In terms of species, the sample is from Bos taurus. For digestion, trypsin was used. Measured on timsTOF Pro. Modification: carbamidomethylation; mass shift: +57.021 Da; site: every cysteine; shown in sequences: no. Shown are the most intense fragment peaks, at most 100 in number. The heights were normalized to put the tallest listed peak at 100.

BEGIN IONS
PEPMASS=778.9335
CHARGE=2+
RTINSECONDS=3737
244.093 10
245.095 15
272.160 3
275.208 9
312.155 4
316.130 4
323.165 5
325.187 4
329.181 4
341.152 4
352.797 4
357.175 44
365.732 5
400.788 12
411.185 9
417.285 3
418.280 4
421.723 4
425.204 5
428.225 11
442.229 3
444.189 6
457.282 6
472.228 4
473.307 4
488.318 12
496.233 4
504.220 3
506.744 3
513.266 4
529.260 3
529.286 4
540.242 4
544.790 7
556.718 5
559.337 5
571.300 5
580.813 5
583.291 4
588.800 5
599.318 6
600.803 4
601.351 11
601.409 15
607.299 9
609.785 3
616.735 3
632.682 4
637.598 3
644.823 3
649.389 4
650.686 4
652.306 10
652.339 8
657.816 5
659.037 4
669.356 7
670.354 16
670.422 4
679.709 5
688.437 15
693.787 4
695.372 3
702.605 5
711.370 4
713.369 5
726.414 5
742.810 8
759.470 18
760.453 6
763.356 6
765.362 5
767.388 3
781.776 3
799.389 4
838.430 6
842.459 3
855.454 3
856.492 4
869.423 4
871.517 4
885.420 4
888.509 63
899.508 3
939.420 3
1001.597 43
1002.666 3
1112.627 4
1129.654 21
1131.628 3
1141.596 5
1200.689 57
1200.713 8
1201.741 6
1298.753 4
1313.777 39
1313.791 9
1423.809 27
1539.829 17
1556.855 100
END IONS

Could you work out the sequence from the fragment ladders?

Precursor m/z = 778.9335, charge = 2+, neutral mass = 1555.852 Da.

y-ion ladder, read starting at the C-terminus, from H2O plus a proton (19.018):
y2 275.208: +256.190 = possibly K + K
y4 417.285: +142.077 = possibly A + A
y5 488.318: +71.033 = A
y6 601.409: +113.091 = L/I
y7 688.437: +87.028 = S
y8 759.470: +71.033 = A
y9 888.509: +129.039 = E
y10 1001.597: +113.088 = L/I
y11 1129.654: +128.057 = Q
y12 1200.689: +71.035 = A
y13 1313.777: +113.088 = L/I
End of the y ladder to MH+: 243.08 = possibly D + Q, or E + N, or G + W (order not shown)

b series (read from the N-terminus; start 1.007, a proton):
b2 244.093: +243.086 = possibly D + Q, or E + N, or G + W (order not shown)
b3 357.175: +113.082 = L/I
b(n) 669.356: +312.181 = an open gap
b(n) 869.423: +200.067 = possibly A + E (order not shown)

Partial sequence: {243.086}LAQLEASLA{142.077}{256.190}. Leu and Ile weigh the same, so both are written L.

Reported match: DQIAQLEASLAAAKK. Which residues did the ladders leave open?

The gap of 243.086 is DQ, calculated 243.086.
The gap of 142.077 is AA, calculated 142.074.
The gap of 256.190 is KK, calculated 256.190.
Its calculated mass is 1555.857 Da, and the precursor gives 1555.852.

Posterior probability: 0.99
Fragment assignments:
  244.093 b2+
  272.160 ASL internal
  275.208 y2+
  329.181 a3+
  357.175 b3+
  411.185 b4-NH3+
  417.285 y4+
  442.229 AQLE internal
  488.318 y5+
  601.409 y6+
  652.339 b6-NH3+
  669.356 b6+
  670.422 y7-H2O+
  688.437 y7+
  759.470 y8+
  869.423 b8+
  888.509 y9+
  1001.597 y10+
  1112.627 y11-NH3+
  1129.654 y11+
  1200.689 y12+
  1313.777 y13+
  1423.809 y14-H2O+
  1556.855 precursor+